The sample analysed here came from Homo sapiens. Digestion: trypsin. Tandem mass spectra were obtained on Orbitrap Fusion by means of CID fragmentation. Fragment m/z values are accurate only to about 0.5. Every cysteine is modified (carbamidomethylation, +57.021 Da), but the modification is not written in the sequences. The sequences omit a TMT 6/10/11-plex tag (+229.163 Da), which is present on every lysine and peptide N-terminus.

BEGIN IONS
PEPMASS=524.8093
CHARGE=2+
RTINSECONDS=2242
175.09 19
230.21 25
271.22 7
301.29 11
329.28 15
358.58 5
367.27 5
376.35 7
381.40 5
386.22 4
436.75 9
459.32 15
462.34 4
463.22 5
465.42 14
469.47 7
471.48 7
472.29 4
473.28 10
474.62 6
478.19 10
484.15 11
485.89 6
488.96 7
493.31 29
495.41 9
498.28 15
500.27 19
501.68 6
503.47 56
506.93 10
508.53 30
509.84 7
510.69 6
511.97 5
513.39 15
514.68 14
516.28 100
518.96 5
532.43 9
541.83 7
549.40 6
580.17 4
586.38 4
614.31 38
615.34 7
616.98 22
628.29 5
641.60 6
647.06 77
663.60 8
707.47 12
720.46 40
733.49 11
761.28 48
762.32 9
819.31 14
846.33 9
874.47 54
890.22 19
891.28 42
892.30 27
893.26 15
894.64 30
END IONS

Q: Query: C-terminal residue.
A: That is arginine (R).

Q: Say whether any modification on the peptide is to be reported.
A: None to report.

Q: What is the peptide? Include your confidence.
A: VGNNFLR
Match confidence: 99%
Not ruled out: n/a

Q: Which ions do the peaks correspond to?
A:
y1+ 175.09
y2-NH3+ 271.22
a1+ 301.29
b1+ 329.28
b2+ 386.22
b3+ 500.27
y4+ 549.40
a4+ 586.38
b4+ 614.31
b4+ 13C 615.34
y6+ 720.46
b5+ 761.28
b5+ 13C 762.32
b6+ 874.47

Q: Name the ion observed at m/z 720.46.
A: m/z 720.46 = y6+; the last 6 residues (GNNFLR), charge 1+.

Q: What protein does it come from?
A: Integrator complex subunit 7 (INTS7, Q9NVH2), residues 74 to 80.

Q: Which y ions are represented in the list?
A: y1, y4 and y6.

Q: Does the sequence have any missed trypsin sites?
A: Zero.